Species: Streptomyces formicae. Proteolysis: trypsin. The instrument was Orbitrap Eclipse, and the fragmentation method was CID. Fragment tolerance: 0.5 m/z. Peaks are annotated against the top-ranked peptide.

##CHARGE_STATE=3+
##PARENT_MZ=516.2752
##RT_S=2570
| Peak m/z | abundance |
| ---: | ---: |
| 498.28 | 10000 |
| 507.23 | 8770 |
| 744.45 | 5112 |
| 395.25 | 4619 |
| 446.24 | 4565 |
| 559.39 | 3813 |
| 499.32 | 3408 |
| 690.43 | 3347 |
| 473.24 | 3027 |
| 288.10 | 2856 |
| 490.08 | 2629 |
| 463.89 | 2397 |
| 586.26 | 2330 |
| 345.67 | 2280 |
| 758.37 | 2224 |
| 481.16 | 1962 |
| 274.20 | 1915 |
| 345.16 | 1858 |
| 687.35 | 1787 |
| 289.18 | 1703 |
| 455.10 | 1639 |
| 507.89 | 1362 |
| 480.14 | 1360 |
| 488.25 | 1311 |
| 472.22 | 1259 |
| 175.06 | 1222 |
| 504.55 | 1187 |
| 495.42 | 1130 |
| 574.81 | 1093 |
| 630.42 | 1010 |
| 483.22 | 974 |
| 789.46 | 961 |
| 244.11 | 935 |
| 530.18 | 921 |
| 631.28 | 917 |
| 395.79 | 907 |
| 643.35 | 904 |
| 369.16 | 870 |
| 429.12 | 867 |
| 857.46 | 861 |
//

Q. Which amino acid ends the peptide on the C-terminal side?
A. The residue is arginine (R).

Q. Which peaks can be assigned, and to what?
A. y1 +R = 175.06; y6 = 643.35; y7 +D = 758.37; y8 +V = 857.46; y8 2+ = 429.12; y12 2+ = 586.26; b5 = 690.43; b6 +V = 789.46; b6 2+ = 395.25; b12 2+ = 687.35; y5-NH3 = 498.28; b8-H2O 2+ = 507.89; y5-NH3 M+1 = 499.32

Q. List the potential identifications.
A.
  [+304.2071]-AVSGAVDQPEGGR [0.98]

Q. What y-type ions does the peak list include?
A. y1, y6, y7, y8 and y12.

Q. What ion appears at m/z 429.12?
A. For m/z 429.12, the assignment is y8 2+: the last 8 residues (VDQPEGGR), charge 2+.